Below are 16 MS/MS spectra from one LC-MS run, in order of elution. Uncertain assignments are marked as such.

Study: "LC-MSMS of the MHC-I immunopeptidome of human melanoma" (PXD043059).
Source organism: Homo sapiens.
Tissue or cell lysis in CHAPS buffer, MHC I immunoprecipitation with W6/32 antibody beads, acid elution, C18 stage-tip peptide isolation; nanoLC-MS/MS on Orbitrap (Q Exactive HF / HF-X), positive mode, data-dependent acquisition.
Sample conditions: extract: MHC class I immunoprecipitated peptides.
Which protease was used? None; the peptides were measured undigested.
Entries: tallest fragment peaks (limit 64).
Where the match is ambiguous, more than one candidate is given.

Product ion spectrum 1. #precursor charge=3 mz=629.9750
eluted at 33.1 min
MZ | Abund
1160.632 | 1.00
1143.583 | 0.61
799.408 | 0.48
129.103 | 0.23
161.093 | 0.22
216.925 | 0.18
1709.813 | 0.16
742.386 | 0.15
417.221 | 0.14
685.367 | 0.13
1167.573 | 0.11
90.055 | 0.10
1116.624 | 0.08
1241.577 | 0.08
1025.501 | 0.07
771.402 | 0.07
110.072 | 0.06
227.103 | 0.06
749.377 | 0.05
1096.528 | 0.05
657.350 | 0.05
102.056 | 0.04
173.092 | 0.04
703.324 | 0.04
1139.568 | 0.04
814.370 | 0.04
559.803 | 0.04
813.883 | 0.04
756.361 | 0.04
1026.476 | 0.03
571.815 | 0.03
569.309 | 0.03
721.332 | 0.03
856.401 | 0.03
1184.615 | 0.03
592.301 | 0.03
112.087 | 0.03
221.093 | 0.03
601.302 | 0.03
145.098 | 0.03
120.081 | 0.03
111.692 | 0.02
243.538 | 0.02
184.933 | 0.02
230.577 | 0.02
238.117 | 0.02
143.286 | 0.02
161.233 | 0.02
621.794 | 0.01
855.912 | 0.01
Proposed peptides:
1. ESRAQLGGPEAAKSDETAA (0.99)
Chemical formula: C76H126N24O32; Mass error: +3.3 ppm
Peak identities: {"90.055": "y1", "102.056": "a1", "112.087": "immonium R-NH3", "161.093": "y2", "685.367": "b6", "703.324": "y7-H2O", "721.332": "y7", "742.386": "b7", "749.377": "b15(2+)", "799.408": "b8", "813.883": "b16(2+)", "855.912": "b17-NH3(2+)", "1025.501": "b10", "1096.528": "b11", "1167.573": "b12", "1709.813": "b17-H2O"}

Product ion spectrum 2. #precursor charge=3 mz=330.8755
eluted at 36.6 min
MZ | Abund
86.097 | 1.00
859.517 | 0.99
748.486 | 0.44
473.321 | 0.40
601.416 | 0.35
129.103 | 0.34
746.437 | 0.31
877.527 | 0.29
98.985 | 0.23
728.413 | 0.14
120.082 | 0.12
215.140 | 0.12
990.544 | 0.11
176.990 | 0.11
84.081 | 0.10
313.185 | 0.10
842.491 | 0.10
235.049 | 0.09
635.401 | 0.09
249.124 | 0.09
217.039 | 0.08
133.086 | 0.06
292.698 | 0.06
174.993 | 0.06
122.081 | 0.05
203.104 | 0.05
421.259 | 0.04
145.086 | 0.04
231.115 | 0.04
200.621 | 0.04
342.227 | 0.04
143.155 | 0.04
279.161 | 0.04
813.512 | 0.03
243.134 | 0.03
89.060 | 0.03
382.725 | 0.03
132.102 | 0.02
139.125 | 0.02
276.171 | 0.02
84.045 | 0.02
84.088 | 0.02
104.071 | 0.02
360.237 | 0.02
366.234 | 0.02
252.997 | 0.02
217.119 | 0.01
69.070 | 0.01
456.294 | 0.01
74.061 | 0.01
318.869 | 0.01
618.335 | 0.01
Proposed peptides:
1. LEFKGRKI (0.95)
Chemical formula: C46H79N13O11; Mass error: +2.5 ppm
Peak identities: {"84.045": "immonium E-H2O", "84.081": "immonium K-NH3", "86.097": "immonium L/I", "120.082": "immonium F", "132.102": "y1", "215.140": "a2", "243.134": "b2", "276.171": "int FK", "279.161": "b5-H2O(2+)", "292.698": "y5-NH3(2+)", "342.227": "int KGR", "366.234": "y6-NH3(2+)", "421.259": "b7-H2O(2+)", "456.294": "y4-NH3", "473.321": "y4", "601.416": "y5", "748.486": "y6", "842.491": "b7-NH3", "859.517": "b7", "877.527": "y7"}

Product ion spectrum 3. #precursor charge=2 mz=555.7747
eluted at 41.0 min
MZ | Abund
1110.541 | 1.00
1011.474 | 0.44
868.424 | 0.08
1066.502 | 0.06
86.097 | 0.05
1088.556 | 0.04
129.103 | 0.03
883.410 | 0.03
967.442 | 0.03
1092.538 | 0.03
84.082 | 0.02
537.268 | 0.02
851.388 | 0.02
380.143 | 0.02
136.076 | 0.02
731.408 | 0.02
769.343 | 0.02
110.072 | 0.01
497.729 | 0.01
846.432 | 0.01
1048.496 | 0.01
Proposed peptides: no peptide assigned

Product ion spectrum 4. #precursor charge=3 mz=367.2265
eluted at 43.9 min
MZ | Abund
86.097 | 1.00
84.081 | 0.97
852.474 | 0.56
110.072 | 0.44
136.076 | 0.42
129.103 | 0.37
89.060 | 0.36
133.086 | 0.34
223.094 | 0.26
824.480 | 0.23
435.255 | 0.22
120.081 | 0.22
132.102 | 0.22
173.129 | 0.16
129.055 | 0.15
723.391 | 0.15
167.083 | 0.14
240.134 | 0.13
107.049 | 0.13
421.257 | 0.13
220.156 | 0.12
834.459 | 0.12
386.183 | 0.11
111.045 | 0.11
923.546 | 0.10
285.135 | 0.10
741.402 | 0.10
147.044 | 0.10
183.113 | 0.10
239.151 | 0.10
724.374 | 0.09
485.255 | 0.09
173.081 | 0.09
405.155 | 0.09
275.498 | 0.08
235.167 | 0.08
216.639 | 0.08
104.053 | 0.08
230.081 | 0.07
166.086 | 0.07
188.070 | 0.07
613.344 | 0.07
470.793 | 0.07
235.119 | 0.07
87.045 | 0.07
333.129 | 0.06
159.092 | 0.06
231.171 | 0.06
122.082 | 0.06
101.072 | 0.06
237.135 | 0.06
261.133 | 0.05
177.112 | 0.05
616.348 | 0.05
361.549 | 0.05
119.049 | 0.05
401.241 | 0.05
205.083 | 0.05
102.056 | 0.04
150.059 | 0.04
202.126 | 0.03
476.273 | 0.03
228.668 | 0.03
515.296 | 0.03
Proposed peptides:
1. KQKVTFHVI (0.90)
Chemical formula: C52H86N14O12; Mass error: +2.5 ppm
Peak identities: {"84.081": "immonium K-NH3", "86.097": "immonium L/I", "101.072": "immonium Q", "110.072": "immonium H", "120.081": "immonium F", "132.102": "y1", "231.171": "y2", "239.151": "b2-H2O", "240.134": "b2-NH3", "361.549": "prec-NH3(3+)", "386.183": "int TFH", "435.255": "b7(2+)", "476.273": "b8-NH3(2+)", "485.255": "int VTFH", "515.296": "y4", "616.348": "y5", "852.474": "b7-NH3"}

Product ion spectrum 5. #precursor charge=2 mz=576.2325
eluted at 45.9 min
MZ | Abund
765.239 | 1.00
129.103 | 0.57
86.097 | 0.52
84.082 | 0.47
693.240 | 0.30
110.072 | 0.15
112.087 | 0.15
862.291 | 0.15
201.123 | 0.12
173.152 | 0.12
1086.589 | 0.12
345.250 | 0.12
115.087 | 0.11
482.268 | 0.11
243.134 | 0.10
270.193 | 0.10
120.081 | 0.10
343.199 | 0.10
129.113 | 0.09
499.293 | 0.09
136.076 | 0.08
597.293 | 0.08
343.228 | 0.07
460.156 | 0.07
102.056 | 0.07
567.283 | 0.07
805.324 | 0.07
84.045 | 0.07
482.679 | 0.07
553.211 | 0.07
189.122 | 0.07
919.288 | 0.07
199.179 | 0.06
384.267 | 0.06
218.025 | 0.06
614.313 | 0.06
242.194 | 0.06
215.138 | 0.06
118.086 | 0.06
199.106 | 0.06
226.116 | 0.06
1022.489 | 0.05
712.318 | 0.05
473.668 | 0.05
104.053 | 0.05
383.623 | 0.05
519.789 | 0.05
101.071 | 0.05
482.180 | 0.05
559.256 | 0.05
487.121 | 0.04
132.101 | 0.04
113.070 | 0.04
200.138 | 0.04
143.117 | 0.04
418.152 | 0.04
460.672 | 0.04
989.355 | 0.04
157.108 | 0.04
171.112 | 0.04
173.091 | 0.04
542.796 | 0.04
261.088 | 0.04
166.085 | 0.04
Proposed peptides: unassigned

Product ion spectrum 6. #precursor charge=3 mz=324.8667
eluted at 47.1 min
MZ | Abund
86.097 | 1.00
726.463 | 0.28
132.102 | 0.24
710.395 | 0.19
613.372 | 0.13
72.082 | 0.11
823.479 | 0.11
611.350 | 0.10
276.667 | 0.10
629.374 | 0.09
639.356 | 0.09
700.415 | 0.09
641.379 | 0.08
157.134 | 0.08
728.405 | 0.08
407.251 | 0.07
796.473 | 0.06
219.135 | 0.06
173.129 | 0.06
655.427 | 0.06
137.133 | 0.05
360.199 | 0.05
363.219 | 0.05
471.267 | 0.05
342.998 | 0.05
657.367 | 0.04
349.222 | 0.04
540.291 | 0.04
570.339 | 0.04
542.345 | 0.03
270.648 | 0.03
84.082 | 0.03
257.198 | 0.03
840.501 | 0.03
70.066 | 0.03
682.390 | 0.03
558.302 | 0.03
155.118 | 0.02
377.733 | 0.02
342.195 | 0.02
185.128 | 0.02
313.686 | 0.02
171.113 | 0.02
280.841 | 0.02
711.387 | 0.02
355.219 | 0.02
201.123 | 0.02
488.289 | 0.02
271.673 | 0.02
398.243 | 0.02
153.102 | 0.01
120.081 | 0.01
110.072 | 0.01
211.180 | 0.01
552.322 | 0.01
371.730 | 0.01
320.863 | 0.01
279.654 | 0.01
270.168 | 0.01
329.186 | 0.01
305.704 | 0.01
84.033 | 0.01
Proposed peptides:
1. REGKVALSI (0.85)
2. REGKVASLI (0.05)
Chemical formula: C42H77N13O13; Mass error: +1.9 ppm
Peak identities for the leading candidate: {"72.082": "immonium V", "84.082": "immonium K-NH3", "86.097": "immonium L/I", "132.102": "y1", "157.134": "int AL-CO", "171.113": "int VA", "185.128": "int AL", "201.123": "y2-H2O", "219.135": "y2", "276.667": "b5-H2O(2+)", "377.733": "b7(2+)", "471.267": "b4", "542.345": "a5", "552.322": "b5-H2O", "570.339": "b5", "641.379": "b6", "823.479": "b8-H2O"}

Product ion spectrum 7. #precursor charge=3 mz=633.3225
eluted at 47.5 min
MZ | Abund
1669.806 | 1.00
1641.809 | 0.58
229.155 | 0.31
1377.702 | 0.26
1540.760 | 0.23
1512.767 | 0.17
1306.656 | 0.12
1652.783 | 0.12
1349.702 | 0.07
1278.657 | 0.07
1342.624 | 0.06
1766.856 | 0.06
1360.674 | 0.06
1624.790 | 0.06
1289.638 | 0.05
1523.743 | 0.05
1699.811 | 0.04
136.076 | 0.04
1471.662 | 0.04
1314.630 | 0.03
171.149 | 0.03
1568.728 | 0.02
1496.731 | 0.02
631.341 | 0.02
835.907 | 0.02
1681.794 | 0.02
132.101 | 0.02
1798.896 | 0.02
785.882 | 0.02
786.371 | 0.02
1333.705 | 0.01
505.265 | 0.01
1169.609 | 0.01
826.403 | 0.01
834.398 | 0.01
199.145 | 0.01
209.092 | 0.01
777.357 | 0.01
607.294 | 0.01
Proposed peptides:
1. VVEFRHMRNHAYEPL (0.98)
Chemical formula: C85H128N26O22S; Mass error: +2.1 ppm
Peak identities: {"132.101": "y1", "136.076": "immonium Y", "171.149": "a2", "199.145": "b2", "229.155": "y2", "785.882": "y12(2+)", "826.403": "b13-H2O(2+)", "1169.609": "b9", "1278.657": "a10", "1289.638": "b10-NH3", "1306.656": "b10", "1349.702": "a11", "1360.674": "b11-NH3", "1377.702": "b11", "1512.767": "a12", "1523.743": "b12-NH3", "1540.760": "b12", "1641.809": "a13", "1652.783": "b13-NH3", "1669.806": "b13", "1681.794": "y13-H2O", "1699.811": "y13", "1766.856": "b14", "1798.896": "y14"}

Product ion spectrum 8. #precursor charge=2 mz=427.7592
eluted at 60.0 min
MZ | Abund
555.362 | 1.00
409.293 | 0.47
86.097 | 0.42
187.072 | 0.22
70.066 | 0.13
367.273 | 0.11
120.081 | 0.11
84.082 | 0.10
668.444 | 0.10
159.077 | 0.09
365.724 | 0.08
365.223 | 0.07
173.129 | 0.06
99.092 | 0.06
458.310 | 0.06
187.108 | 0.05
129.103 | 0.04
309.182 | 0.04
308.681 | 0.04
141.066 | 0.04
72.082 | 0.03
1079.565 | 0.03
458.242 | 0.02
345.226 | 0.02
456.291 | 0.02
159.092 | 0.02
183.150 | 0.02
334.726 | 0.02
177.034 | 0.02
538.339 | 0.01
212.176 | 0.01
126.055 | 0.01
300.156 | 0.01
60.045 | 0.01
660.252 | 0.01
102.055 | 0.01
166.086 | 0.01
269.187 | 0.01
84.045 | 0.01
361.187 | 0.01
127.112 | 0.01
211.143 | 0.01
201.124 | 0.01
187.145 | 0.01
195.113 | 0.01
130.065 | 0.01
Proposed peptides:
1. GELPLRAV (0.85)
Chemical formula: C38H67N11O11; Mass error: +2.0 ppm
Peak identities: {"70.066": "immonium P", "72.082": "immonium V", "84.045": "immonium E-H2O", "86.097": "immonium L/I", "102.055": "immonium E", "159.077": "a2", "183.150": "int LP-CO", "187.072": "b2", "211.143": "int LP", "300.156": "b3", "334.726": "y6(2+)", "345.226": "y3", "458.310": "y4", "538.339": "y5-NH3", "555.362": "y5", "668.444": "y6"}

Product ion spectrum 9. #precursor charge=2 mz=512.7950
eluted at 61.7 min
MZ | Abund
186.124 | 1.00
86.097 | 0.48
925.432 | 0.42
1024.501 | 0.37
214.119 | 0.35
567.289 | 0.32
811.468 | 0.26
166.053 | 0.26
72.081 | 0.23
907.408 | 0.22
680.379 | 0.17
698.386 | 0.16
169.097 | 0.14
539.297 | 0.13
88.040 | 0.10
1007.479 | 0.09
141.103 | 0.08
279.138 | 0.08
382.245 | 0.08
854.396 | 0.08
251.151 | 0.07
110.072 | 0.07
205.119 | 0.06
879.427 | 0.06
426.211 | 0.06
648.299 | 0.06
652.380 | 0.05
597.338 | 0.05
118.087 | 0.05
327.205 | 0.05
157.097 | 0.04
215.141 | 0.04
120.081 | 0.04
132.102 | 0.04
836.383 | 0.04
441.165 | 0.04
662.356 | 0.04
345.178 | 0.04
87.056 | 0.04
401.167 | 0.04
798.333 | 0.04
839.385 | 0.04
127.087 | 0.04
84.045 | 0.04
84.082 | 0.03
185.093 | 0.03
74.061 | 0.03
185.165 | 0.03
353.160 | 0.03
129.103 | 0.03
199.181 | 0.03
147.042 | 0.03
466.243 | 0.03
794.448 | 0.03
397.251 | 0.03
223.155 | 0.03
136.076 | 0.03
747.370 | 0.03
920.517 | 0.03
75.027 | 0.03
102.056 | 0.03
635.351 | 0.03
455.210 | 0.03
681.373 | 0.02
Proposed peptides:
1. NVITTNHIL (0.85)
Chemical formula: C45H77N13O14; Mass error: +4.0 ppm
Peak identities: {"72.081": "immonium V", "74.061": "immonium T", "86.097": "immonium L/I", "87.056": "a1", "110.072": "immonium H", "132.102": "y1", "186.124": "a2", "214.119": "b2", "215.141": "int IT", "223.155": "int HI-CO", "251.151": "int HI", "327.205": "b3", "353.160": "int TNH", "382.245": "y3", "466.243": "int TNHI", "597.338": "y5", "680.379": "y6-H2O", "698.386": "y6", "794.448": "y7-NH3", "811.468": "y7"}

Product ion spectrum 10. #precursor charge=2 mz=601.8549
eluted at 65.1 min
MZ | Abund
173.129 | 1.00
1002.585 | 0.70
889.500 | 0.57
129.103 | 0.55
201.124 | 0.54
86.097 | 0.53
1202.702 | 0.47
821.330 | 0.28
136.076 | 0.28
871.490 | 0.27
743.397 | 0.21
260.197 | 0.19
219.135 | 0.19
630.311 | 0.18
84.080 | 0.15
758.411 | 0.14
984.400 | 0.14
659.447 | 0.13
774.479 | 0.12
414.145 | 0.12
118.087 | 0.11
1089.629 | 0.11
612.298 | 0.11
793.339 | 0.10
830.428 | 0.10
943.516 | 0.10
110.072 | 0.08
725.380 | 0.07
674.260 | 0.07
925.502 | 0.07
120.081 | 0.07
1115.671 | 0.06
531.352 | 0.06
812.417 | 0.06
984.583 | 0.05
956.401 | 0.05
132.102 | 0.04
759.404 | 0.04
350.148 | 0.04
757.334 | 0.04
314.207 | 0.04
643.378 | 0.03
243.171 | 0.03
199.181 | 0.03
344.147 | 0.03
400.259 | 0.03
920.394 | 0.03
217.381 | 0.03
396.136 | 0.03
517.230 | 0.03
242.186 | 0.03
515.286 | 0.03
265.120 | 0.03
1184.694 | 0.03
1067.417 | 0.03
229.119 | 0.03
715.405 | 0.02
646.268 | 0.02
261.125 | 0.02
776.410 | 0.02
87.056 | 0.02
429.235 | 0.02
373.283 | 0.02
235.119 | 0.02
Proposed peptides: not identified

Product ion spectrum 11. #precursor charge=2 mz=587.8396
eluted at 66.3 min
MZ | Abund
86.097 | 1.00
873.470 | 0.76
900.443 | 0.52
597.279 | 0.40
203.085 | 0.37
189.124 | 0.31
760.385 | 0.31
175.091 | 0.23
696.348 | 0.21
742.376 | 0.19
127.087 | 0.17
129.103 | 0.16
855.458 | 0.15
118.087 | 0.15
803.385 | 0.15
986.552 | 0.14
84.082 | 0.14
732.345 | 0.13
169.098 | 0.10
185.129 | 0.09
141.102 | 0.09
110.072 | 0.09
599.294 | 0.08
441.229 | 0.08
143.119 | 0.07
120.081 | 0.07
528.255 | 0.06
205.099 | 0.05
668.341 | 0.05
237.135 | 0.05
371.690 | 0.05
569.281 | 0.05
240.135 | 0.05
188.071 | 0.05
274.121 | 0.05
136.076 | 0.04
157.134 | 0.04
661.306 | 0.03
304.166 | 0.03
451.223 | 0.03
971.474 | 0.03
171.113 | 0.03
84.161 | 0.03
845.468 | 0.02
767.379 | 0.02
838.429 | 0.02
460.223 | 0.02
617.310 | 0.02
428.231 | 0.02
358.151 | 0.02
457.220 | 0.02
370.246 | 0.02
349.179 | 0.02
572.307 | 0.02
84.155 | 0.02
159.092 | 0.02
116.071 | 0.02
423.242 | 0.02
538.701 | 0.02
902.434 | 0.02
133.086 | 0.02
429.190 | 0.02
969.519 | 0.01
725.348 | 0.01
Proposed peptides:
1. KQLSDTSIIAV (0.98)
Chemical formula: C51H91N13O18; Mass error: +3.5 ppm
Peak identities: {"84.082": "immonium K-NH3", "86.097": "immonium L/I", "118.087": "y1", "157.134": "int IA-CO", "171.113": "y2-H2O", "185.129": "int IA", "189.124": "y2", "240.135": "b2-NH3", "370.246": "b3", "371.690": "b7-H2O(2+)", "428.231": "b8-H2O(2+)", "572.307": "b5", "742.376": "b7-H2O", "760.385": "b7", "855.458": "b8-H2O", "873.470": "b8", "986.552": "b9"}

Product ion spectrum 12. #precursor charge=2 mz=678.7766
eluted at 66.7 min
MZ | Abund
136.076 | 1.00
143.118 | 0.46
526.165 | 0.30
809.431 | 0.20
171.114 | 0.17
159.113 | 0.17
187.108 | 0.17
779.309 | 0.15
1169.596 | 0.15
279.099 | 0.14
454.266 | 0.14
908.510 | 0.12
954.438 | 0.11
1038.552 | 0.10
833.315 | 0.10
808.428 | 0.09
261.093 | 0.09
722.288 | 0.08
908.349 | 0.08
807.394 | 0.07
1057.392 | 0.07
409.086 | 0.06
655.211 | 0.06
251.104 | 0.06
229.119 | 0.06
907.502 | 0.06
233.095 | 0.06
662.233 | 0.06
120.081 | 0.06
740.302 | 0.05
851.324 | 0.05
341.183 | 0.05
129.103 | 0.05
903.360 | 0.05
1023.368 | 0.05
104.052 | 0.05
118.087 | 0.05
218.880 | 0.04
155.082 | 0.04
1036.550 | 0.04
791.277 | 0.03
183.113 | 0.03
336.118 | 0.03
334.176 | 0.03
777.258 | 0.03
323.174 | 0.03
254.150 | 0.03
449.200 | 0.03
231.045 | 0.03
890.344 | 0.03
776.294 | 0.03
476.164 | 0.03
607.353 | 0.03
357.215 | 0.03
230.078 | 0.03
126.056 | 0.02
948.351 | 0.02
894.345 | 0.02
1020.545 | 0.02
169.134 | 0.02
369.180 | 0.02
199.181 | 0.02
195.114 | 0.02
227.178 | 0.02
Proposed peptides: no peptide assigned

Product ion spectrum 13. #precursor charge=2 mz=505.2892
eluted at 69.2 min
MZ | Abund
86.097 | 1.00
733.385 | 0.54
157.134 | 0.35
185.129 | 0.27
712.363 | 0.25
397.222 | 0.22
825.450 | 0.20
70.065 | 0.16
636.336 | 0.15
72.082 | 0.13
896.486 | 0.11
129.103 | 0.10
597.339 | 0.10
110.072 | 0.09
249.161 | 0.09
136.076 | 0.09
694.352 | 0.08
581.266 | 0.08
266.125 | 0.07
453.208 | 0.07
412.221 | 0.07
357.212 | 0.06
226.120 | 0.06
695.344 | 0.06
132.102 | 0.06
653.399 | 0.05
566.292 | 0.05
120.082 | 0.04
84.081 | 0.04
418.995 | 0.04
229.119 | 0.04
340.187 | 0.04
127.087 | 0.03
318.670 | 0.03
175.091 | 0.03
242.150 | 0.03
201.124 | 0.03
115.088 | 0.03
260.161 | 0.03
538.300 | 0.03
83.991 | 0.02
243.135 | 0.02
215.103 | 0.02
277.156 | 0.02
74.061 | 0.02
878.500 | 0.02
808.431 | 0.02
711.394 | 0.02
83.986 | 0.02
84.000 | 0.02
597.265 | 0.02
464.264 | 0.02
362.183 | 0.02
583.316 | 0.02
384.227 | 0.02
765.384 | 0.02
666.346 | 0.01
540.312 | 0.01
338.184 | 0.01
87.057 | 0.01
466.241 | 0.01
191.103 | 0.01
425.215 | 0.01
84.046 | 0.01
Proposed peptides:
1. LAIDSIHQL (0.99)
Chemical formula: C45H76N12O14; Mass error: +3.4 ppm
Peak identities: {"84.046": "immonium Q-NH3", "86.097": "immonium L/I", "110.072": "immonium H", "132.102": "y1", "157.134": "a2", "185.129": "b2", "201.124": "int SI", "229.119": "int ID", "242.150": "y2-H2O", "243.135": "y2-NH3", "260.161": "y2", "266.125": "int HQ", "338.184": "int SIH", "397.222": "y3", "453.208": "int DSIH", "466.241": "int SIHQ", "597.339": "y5", "694.352": "y6-H2O", "695.344": "y6-NH3", "712.363": "y6", "808.431": "y7-NH3", "825.450": "y7", "896.486": "y8"}

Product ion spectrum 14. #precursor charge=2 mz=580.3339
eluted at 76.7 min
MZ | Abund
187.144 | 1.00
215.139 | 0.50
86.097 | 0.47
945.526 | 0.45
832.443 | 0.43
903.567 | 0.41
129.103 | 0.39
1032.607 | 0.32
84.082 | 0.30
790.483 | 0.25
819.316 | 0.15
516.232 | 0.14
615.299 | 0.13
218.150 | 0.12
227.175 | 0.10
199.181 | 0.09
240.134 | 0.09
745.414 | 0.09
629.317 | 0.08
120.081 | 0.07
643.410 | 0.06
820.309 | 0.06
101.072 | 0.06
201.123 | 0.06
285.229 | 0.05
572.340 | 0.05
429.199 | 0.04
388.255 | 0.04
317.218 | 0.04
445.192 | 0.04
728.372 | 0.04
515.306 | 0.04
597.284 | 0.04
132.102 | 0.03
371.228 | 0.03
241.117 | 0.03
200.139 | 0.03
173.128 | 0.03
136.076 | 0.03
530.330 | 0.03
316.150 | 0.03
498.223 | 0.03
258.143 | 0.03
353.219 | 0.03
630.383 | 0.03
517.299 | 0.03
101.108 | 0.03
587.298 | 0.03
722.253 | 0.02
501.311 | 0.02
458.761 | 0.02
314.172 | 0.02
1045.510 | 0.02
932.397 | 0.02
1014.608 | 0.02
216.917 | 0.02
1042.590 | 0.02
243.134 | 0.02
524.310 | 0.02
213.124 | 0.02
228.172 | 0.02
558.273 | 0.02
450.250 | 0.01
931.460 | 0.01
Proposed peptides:
1. TLISDIEAVKA (0.99)
Chemical formula: C51H90N12O18; Mass error: +3.1 ppm
Peak identities: {"84.082": "immonium K-NH3", "86.097": "immonium L/I", "101.108": "immonium K", "187.144": "a2", "199.181": "int LI-CO", "200.139": "y2-H2O", "201.123": "y2-NH3", "215.139": "b2", "218.150": "y2", "227.175": "int LI", "228.172": "int VK", "243.134": "int IE", "314.172": "int IEA", "316.150": "int ISD", "317.218": "y3", "371.228": "y4-NH3", "388.255": "y4", "429.199": "int DIEA", "445.192": "int SDIE", "517.299": "y5", "630.383": "y6", "745.414": "y7", "832.443": "y8", "945.526": "y9"}

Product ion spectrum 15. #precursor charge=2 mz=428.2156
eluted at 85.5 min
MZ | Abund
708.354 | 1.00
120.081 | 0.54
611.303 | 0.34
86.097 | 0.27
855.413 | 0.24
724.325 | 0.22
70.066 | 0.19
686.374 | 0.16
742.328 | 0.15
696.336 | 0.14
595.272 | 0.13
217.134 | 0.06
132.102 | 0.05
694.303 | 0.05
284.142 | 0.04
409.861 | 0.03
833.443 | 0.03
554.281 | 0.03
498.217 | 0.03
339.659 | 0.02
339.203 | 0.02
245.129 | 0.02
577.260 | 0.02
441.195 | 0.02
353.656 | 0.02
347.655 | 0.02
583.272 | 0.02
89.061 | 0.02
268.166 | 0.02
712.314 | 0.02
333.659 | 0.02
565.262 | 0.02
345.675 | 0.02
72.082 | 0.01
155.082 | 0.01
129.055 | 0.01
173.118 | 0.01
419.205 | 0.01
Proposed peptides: unidentified

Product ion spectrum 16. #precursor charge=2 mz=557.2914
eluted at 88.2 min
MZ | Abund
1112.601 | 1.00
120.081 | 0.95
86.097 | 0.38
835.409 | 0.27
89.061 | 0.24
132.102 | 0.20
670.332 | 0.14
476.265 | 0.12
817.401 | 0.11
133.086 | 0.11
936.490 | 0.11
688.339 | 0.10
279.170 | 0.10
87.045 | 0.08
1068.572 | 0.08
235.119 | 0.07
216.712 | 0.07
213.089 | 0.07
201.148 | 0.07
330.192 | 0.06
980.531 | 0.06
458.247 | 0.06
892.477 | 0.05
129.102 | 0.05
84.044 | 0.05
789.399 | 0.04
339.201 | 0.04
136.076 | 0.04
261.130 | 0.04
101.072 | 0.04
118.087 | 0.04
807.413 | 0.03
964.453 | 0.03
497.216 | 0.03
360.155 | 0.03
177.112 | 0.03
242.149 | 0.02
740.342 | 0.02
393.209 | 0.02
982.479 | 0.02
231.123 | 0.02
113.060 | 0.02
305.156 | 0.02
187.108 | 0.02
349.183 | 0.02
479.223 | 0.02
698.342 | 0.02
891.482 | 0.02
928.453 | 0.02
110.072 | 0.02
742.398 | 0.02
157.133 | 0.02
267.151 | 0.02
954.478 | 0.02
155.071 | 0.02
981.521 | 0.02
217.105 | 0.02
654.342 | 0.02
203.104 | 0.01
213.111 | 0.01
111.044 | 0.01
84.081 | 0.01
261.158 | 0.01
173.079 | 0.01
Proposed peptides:
1. HPLQPDFFL (0.90)
Chemical formula: C55H76N12O13; Mass error: +2.5 ppm
Peak identities: {"84.044": "immonium Q-NH3", "86.097": "immonium L/I", "101.072": "immonium Q", "110.072": "immonium H", "120.081": "immonium F", "132.102": "y1", "213.089": "int PD", "217.105": "b2-H2O", "235.119": "b2", "242.149": "int LQ", "261.158": "y2-H2O", "279.170": "y2", "330.192": "b3-H2O", "339.201": "int PLQ", "360.155": "int PDF", "458.247": "b4-H2O", "476.265": "b4", "670.332": "b6-H2O", "688.339": "b6", "807.413": "a7", "817.401": "b7-H2O", "835.409": "b7", "954.478": "a8", "982.479": "b8"}